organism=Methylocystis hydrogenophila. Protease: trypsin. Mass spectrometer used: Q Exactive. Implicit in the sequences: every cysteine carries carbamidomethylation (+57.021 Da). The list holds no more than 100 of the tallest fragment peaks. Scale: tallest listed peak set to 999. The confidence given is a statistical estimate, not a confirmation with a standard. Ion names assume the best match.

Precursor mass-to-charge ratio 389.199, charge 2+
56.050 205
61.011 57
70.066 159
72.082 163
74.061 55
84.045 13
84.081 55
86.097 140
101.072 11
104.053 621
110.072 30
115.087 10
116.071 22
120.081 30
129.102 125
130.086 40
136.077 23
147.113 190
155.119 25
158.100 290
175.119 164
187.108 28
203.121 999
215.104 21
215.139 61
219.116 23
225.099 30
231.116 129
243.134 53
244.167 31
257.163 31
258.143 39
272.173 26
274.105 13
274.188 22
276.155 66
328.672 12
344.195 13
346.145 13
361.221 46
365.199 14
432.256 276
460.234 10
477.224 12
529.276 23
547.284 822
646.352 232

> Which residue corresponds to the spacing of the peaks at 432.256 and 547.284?
A gap of 115.028 fits aspartate (D), residue mass 115.027.

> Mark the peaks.
| m/z | ion |
|---|---|
| 72.082 | Imm-V |
| 104.053 | Imm-M |
| 175.119 | y1+ |
| 187.108 | int SV |
| 203.121 | a2+ |
| 215.104 | int VD |
| 231.116 | b2+ |
| 257.163 | y2-NH3+ |
| 258.143 | int ASV |
| 274.105 | int DAS |
| 274.188 | y2+ |
| 344.195 | y3-NH3+ |
| 346.145 | b3+ |
| 361.221 | y3+ |
| 432.256 | y4+ |
| 529.276 | y5-H2O+ |
| 547.284 | y5+ |
| 646.352 | y6+ |

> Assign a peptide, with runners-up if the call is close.
MVDASVR
Match confidence: almost certain